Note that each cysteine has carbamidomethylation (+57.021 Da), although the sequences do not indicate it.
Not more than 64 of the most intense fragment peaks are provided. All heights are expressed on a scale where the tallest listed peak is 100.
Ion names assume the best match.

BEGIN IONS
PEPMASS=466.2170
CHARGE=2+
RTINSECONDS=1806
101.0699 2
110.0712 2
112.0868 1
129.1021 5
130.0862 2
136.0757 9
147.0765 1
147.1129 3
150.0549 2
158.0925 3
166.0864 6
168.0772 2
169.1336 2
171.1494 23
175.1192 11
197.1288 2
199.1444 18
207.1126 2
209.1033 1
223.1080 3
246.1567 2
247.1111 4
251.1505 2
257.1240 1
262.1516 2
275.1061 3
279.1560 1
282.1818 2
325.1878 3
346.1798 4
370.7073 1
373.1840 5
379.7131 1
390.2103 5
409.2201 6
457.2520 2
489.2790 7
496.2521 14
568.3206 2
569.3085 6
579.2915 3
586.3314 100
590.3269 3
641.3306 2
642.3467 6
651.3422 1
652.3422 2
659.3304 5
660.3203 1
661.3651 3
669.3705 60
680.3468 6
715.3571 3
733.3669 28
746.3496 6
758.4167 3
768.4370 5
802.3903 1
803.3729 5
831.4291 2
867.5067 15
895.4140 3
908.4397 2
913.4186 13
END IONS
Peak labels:
175.1192	y1
246.1567	y2
409.2201	y3
496.2521	y4
746.3496	y6
803.3729	y7
168.0772	b2-H2O
101.0699	a1
158.0925	a2
112.0868	imm. R-NH3
136.0757	imm. Y
Peptide: QGSYSYAR (confidence 90%)
Formula: C40H58N12O14
Calculated monoisotopic mass: 930.4195 Da
Error: -0.1 ppm
Backbone bonds with an ion: 6 of 7
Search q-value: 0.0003
Residues the ladder does not order: S3-Y4
Looks chimeric with: VVM(ox)PVQSR, charge 2, m/z 466.25; its peaks: b2 199.1444, y2 262.1516, b3 346.1798, y3 390.2103, y4 489.2790, y5 586.3314, y6 733.3669

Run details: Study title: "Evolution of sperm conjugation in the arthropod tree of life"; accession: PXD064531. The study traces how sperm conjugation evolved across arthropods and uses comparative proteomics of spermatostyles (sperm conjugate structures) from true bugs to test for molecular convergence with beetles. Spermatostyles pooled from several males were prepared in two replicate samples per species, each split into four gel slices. Sample conditions: organism: Cuerna striata; material: spermatostyles (pooled from several males); extract: SDS-PAGE gel slice, in-gel tryptic digest; fraction: gel slice 4. Cleaved with trypsin. The instrument was Orbitrap Fusion Lumos.